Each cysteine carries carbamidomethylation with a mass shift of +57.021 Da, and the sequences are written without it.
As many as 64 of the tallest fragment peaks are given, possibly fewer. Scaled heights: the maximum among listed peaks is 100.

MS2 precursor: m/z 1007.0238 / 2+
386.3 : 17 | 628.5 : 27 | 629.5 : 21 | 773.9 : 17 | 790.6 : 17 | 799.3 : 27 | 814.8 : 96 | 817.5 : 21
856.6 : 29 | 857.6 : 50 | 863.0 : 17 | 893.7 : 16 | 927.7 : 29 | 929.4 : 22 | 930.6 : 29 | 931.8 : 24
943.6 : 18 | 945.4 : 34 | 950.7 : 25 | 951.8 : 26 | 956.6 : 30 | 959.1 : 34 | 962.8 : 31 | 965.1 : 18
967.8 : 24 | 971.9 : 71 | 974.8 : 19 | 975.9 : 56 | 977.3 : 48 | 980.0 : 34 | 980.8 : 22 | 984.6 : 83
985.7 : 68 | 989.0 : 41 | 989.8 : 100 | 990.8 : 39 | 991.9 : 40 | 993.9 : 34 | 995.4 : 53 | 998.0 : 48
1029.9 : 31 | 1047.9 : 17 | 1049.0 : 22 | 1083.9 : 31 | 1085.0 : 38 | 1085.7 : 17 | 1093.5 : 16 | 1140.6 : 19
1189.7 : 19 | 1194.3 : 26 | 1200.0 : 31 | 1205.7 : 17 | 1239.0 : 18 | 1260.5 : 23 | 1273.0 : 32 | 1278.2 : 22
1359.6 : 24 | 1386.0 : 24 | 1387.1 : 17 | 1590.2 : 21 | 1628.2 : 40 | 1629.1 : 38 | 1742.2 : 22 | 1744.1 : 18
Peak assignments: 386.3 [y3], 628.5 [y5], 817.5 [b7], 856.6 [y7], 930.6 [b8], 967.8 [y8-NH3], 984.6 [y8], 998.0 [prec-H2O^2+], 1029.9 [b9], 1083.9 [y9], 1273.0 [b11], 1386.0 [b12], 1387.1 [b12 13C], 1590.2 [y13], 1628.2 [b14], 1629.1 [b14 13C], 1742.2 [b15]
Proposed peptides:
#1 NPVLTEYLVQDLNQNPR (99%)
Elemental formula: C88H141N25O29; Calculated mass: 2012.0327 Da; Explained intensity: 26%; Backbone bonds with an ion: 9 of 16; Observed mass: 2012.033 Da

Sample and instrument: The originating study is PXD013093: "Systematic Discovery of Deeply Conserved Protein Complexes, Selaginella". Species of origin: Selaginella moellendorffii. Recorded for this sample: run type: fraction series; material: green tissue; extract: native protein extract, size exclusion chromatography; fraction: SEC fraction 33. Protein cleavage by trypsin. Mass spectrometer used: Orbitrap Fusion Lumos. MS2 resolution: low (0.5 m/z tolerance).